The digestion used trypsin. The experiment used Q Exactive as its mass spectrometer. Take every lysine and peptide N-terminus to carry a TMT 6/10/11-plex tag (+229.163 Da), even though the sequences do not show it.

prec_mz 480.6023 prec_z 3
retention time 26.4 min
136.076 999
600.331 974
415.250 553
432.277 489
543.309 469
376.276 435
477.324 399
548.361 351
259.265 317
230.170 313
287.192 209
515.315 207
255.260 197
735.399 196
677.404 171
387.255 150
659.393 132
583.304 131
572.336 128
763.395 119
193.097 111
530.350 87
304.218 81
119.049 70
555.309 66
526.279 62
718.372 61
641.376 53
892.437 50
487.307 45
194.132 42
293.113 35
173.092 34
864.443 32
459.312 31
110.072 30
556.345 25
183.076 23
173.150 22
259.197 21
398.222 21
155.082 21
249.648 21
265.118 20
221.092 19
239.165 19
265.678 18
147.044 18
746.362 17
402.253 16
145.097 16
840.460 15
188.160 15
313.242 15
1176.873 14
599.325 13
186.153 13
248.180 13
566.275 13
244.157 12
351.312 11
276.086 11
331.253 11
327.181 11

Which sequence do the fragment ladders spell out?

For the precursor at m/z 480.6023 in charge state 3+, the neutral mass is 1438.785 Da.

y series, C-terminal end first, starting from the mass of water plus a proton (19.018):
y1 376.276: +357.258 = K(+229.16)
y2 477.324: +101.048 = T
y3 548.361: +71.037 = A
y4 677.404: +129.043 = E
y5 840.460: +163.056 = Y
Difference between MH+ and the last y ion: 599.33 = residues left unassigned

The b-ion series, read from the N-terminus, with a start of 1.007 (one proton):
b1 287.192: +286.185 = G with the terminal +229.16
b2 415.250: +128.058 = Q
b3 543.309: +128.059 = Q
b4 600.331: +57.022 = G
b5 763.395: +163.064 = Y
b6 892.437: +129.042 = E
End of the b ladder to MH+ - H2O: 529.34 = residues left unassigned

Record: peptide GQQGYEATK, matched; mass 1438.782 Da, calculated.

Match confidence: near certain, 99%
Peak identities: 376.276 (y1 +K), 477.324 (y2 +T), 239.165 (y2++), 548.361 (y3 +A), 677.404 (y4 +E), 840.460 (y5 +Y), 287.192 (b1 +G), 415.250 (b2 +Q), 543.309 (b3 +Q), 600.331 (b4 +G), 763.395 (b5 +Y), 892.437 (b6 +E), 459.312 (y2-H2O), 530.350 (y3-H2O), 265.678 (y3-H2O++), 659.393 (y4-H2O), 398.222 (b2-NH3), 526.279 (b3-NH3), 583.304 (b4-NH3), 746.362 (b5-NH3), 259.197 (a1), 387.255 (a2), 515.315 (a3), 572.336 (a4), 735.399 (a5), 864.443 (a6), 145.097 (int AT-CO), 155.082 (int AT-H2O), 173.092 (int AT), 193.097 (int GY-CO), 221.092 (int GY), 265.118 (int YE-CO), 293.113 (int YE), 136.076 (Y immonium), 230.170 (cleaved tag)